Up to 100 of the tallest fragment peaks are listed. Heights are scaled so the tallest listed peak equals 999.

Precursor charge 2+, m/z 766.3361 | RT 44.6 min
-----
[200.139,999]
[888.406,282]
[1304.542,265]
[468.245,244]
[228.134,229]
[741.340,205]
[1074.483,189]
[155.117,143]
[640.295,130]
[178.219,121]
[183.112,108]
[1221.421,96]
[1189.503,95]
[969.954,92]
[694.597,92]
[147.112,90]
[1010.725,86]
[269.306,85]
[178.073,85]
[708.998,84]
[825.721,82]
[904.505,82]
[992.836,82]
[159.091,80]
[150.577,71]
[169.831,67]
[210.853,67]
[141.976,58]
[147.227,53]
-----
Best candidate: NIDDWFTGDGYTK
Estimated confidence: firm, 99%
Chemical formula: C69H94N16O24
Theoretical neutral mass: 1530.6627 Da
Intensity explained: 64%
Backbone bonds with an ion: 8 of 12
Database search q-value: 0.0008
Measured neutral mass: 1530.658 Da
Order not shown by the fragments: N1-I2, G8-D9, G10-T12
Identified fragments:
200.139 → a2
888.406 → y8
1304.542 → y11
468.245 → y4
228.134 → b2
741.340 → y7
1074.483 → y9
640.295 → y6
1189.503 → y10
147.112 → y1
159.091 → imm W

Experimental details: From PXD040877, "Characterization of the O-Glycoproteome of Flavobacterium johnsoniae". Derived from Flavobacterium johnsoniae UW101. Experimental condition: strain: UW101; extract: SDS-PAGE gel bands, trypsin digest. The proteins were cleaved with trypsin. The instrument in this experiment was Orbitrap Fusion Lumos.